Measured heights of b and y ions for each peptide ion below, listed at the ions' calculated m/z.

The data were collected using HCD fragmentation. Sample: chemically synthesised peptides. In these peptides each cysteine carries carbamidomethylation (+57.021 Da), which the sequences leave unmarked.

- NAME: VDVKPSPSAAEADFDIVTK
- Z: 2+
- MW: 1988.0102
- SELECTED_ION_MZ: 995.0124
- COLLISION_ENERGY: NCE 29
ProductMz  abundance  Annotation
147.113    5.64       y(1)
215.103    15.11      b(2)
248.160    29.27      y(2)
314.171    19.04      b(3)
347.229    15.38      y(3)
442.266    10.55      b(4)
460.313    14.28      y(4)
476.759    1.08       b(10)(2+)
539.319    6.40       b(5)
541.280    2.56       b(11)(2+)
575.340    3.92       y(5)
590.298    1.32       y(11)(2+)
626.351    12.55      b(6)
634.312    3.48       b(13)(2+)
682.341    19.19      y(13)(2+)
722.408    13.45      y(6)
723.404    3.44       b(7)
725.857    3.21       y(14)(2+)
765.360    18.01      b(15)(2+)
774.383    33.94      y(15)(2+)
810.436    2.00       b(8)
821.902    2.81       b(16)(2+)
837.435    4.69       y(7)
838.430    36.35      y(16)(2+)
881.473    3.02       b(9)
887.965    68.46      y(17)(2+)
908.472    8.48       y(8)
921.960    2.14       b(18)(2+)
945.478    4.24       y(18)(2+)
952.510    4.04       b(10)
1037.515   6.81       y(9)
1081.552   4.52       b(11)
1108.552   8.70       y(10)
1152.589   2.00       b(12)
1179.589   4.09       y(11)
1266.621   2.91       y(12)
1267.616   7.20       b(13)
1363.674   26.49      y(13)
1414.685   1.70       b(14)
1450.706   8.54       y(14)
1529.712   13.76      b(15)
1547.759   100.00     y(15)
1642.796   4.89       b(16)
1675.854   1.55       y(16)
1741.864   4.51       b(17)

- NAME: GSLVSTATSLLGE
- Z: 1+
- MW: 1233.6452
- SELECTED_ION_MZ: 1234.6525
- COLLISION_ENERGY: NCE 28
ProductMz  abundance  Annotation
258.145    30.10      b(3)
318.166    32.76      y(3)
357.213    43.68      b(4)
431.250    12.89      y(4)
444.245    27.73      b(5)
518.282    13.87      y(5)
545.293    27.76      b(6)
616.330    41.99      b(7)
619.330    39.11      y(6)
690.367    25.98      y(7)
717.378    53.96      b(8)
791.415    16.21      y(8)
804.410    45.78      b(9)
878.447    27.05      y(9)
917.494    75.10      b(10)
977.515    40.89      y(10)
1030.578   100.00     b(11)
1087.599   19.57      b(12)
1090.599   12.32      y(11)

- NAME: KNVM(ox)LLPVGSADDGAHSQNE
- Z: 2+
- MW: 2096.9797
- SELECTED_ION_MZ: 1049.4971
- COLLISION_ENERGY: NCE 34
ProductMz  abundance  Annotation
148.060    8.38       y(1)
243.145    26.46      b(2)
262.103    30.96      y(2)
342.214    32.91      b(3)
489.249    22.03      b(4)
602.333    67.82      b(5)
614.253    100.00     y(5)
715.417    98.39      b(6)
742.311    74.37      y(7)
857.338    28.44      y(8)
911.538    10.77      b(8)
972.365    13.75      y(9)
975.971    11.48      b(19)(2+)
1187.456   38.65      y(12)
1286.524   13.62      y(13)
1383.577   73.97      y(14)

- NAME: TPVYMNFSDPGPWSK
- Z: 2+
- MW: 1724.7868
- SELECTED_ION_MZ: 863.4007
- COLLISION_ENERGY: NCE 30
ProductMz  abundance  Annotation
147.113    6.41       y(1)
199.108    15.97      b(2)
234.145    6.67       y(2)
298.176    28.10      b(3)
420.224    1.90       y(3)
461.239    16.42      b(4)
517.277    9.97       y(4)
574.298    6.08       y(5)
592.280    5.83       b(5)
671.351    100.00     y(6)
706.323    3.66       b(6)
714.816    0.49       y(12)(2+)
786.378    4.35       y(7)
812.877    4.76       y(14)(2+)
853.391    3.06       b(7)
873.410    10.17      y(8)
940.423    0.48       b(8)
1020.479   7.66       y(9)
1055.450   9.56       b(9)
1134.521   15.62      y(10)
1209.525   1.16       b(11)
1265.562   13.16      y(11)
1428.625   11.99      y(12)
1527.694   2.74       y(13)

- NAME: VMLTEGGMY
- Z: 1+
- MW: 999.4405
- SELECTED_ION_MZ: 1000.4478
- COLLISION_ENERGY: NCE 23
ProductMz  abundance  Annotation
182.081    0.85       y(1)
231.116    8.67       b(2)
313.122    4.19       y(2)
344.200    10.37      b(3)
370.143    1.73       y(3)
427.165    7.07       y(4)
445.248    16.52      b(4)
556.207    28.91      y(5)
574.291    33.57      b(5)
631.312    20.28      b(6)
657.255    54.35      y(6)
688.333    55.52      b(7)
770.339    46.46      y(7)
819.374    100.00     b(8)
901.379    4.87       y(8)

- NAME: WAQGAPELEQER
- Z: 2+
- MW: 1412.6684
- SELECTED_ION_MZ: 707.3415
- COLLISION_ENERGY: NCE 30
ProductMz  abundance  Annotation
175.119    4.64       y(1)
258.124    12.89      b(2)
304.162    2.16       y(2)
386.182    16.04      b(3)
432.220    5.99       y(3)
443.204    3.99       b(4)
450.725    16.09      y(7)(2+)
486.243    8.97       y(8)(2+)
514.241    8.30       b(5)
561.263    7.14       y(4)
578.783    2.53       y(10)(2+)
614.302    0.40       y(11)(2+)
674.347    10.20      y(5)
803.389    3.41       y(6)
900.442    100.00     y(7)
971.479    10.41      y(8)
1028.501   38.67      y(9)
1156.559   11.79      y(10)
1227.596   7.51       y(11)

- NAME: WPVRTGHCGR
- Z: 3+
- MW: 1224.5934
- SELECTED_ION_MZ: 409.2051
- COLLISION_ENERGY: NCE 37
ProductMz  abundance  Annotation
175.119    95.41      y(1)
232.140    12.94      y(2)
265.119    5.32       y(4)(2+)
344.153    4.11       y(6)(2+)
349.193    6.95       b(6)(2+)
383.208    4.31       b(3)
392.171    27.37      y(3)
422.204    12.11      y(7)(2+)
471.738    21.47      y(8)(2+)
520.264    100.00     y(9)(2+)
529.230    8.55       y(4)
586.251    11.20      y(5)
687.299    27.91      y(6)

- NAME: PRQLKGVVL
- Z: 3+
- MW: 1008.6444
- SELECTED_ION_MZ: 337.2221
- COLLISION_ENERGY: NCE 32
ProductMz  abundance  Annotation
127.584    1.98       b(2)(2+)
132.102    100.00     y(1)
191.614    3.59       b(3)(2+)
231.170    4.74       y(2)
254.161    41.67      b(2)
312.203    21.44      b(5)(2+)
340.714    57.13      b(6)(2+)
382.220    30.57      b(3)
390.248    24.26      b(7)(2+)
495.304    49.76      b(4)
623.399    86.13      b(5)
680.420    40.21      b(6)
779.489    22.01      b(7)

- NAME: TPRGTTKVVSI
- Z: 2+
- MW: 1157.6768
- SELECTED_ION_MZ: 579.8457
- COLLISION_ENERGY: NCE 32
ProductMz  abundance  Annotation
132.102    13.27      y(1)
219.134    51.66      y(2)
318.202    10.64      y(3)
371.714    38.84      b(7)(2+)
421.248    100.00     b(8)(2+)
470.782    70.90      b(9)(2+)
513.278    10.97      b(5)
514.298    19.81      b(10)(2+)
614.326    22.09      b(6)
742.421    68.31      b(7)
841.489    65.09      b(8)
940.557    29.13      b(9)

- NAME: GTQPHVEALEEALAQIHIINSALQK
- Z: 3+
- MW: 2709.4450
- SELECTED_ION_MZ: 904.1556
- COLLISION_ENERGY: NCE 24
ProductMz  abundance  Annotation
147.113    21.44      y(1)
159.076    3.67       b(2)
275.171    22.94      y(2)
287.135    11.33      b(3)
384.188    5.91       b(4)
388.255    14.62      y(3)
459.293    5.59       y(4)
512.301    41.31      y(9)(2+)
521.247    18.07      b(5)
531.764    4.70       b(10)(2+)
546.325    9.01       y(5)
568.843    14.82      y(10)(2+)
596.286    11.38      b(11)(2+)
620.315    45.77      b(6)
631.804    37.87      b(12)(2+)
632.872    13.56      y(11)(2+)
660.367    26.98      y(6)
668.391    21.04      y(12)(2+)
688.346    22.10      b(13)(2+)
723.865    30.54      b(14)(2+)
724.933    6.13       y(13)(2+)
749.358    20.29      b(7)
760.451    15.49      y(14)(2+)
773.452    61.42      y(7)
787.894    31.21      b(15)(2+)
820.395    9.50       b(8)
824.973    14.19      y(15)(2+)
844.436    29.10      b(16)(2+)
886.536    42.92      y(8)
889.494    28.63      y(16)(2+)
912.966    57.96      b(17)(2+)
933.479    10.17      b(9)
946.036    11.65      y(17)(2+)
969.508    42.77      b(18)(2+)
981.555    24.27      y(18)(2+)
1023.595   93.31      y(9)
1026.050   27.13      b(19)(2+)
1046.076   87.54      y(19)(2+)
1062.521   10.75      b(10)
1083.071   13.67      b(20)(2+)
1095.610   38.48      y(20)(2+)
1126.587   8.99       b(21)(2+)
1136.679   23.08      y(10)
1162.106   36.27      b(22)(2+)
1164.140   17.09      y(21)(2+)
1191.564   10.12      b(11)
1212.666   100.00     y(22)(2+)
1218.648   33.37      b(23)(2+)
1262.601   22.63      b(12)
1264.737   17.47      y(11)
1282.677   16.68      b(24)(2+)
1335.774   17.12      y(12)
1375.685   9.28       b(13)
1446.722   7.11       b(14)
1448.858   4.43       y(13)
1574.781   3.92       b(15)
1687.865   10.14      b(16)

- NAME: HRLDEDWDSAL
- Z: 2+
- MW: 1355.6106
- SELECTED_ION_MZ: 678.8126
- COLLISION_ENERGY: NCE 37
ProductMz  abundance  Annotation
132.102    26.37      y(1)
203.139    20.36      y(2)
294.167    10.86      b(2)
383.678    54.59      b(6)(2+)
476.717    11.58      b(7)(2+)
522.278    26.64      b(4)
534.231    46.36      b(8)(2+)
577.747    20.06      b(9)(2+)
651.321    11.25      b(5)
766.348    100.00     b(6)
952.427    10.83      b(7)
1067.454   38.18      b(8)
1154.486   8.51       b(9)

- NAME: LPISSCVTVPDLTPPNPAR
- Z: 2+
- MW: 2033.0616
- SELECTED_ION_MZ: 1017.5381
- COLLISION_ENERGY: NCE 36
ProductMz  abundance  Annotation
175.119    8.45       y(1)
211.144    40.82      b(2)
324.228    5.85       b(3)
343.209    9.41       y(3)
411.260    7.54       b(4)
498.292    2.79       b(5)
554.305    5.49       y(5)
651.357    42.29      y(6)
658.323    2.53       b(6)
752.405    6.33       y(7)
757.391    2.93       b(7)
858.439    1.23       b(8)
865.489    44.60      y(8)
980.516    4.17       y(9)
1077.569   100.00     y(10)
1176.637   15.95      y(11)
1277.685   33.42      y(12)
1376.753   12.74      y(13)
1536.784   9.13       y(14)
1623.816   9.09       y(15)
1710.848   12.59      y(16)
1823.932   5.14       y(17)

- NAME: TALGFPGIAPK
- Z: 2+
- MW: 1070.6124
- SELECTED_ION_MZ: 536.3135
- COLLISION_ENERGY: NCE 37
ProductMz  abundance  Annotation
147.113    8.44       y(1)
173.092    81.10      b(2)
244.166    54.93      y(2)
286.176    5.39       b(3)
291.684    12.60      y(6)(2+)
315.203    38.60      y(3)
343.198    4.65       b(4)
365.218    4.64       y(7)(2+)
428.287    3.32       y(4)
450.271    0.87       y(9)(2+)
485.308    7.23       y(5)
490.266    0.86       b(5)
582.361    100.00     y(6)
729.429    11.77      y(7)
786.451    44.34      y(8)
899.535    20.51      y(9)
970.572    1.66       y(10)

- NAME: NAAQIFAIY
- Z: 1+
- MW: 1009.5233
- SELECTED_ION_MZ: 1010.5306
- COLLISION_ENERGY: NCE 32
ProductMz  abundance  Annotation
186.087    60.64      b(2)
257.124    57.96      b(3)
295.165    6.46       y(2)
385.183    100.00     b(4)
498.267    52.59      b(5)
645.336    21.61      b(6)
716.373    28.56      b(7)
829.457    5.51       b(8)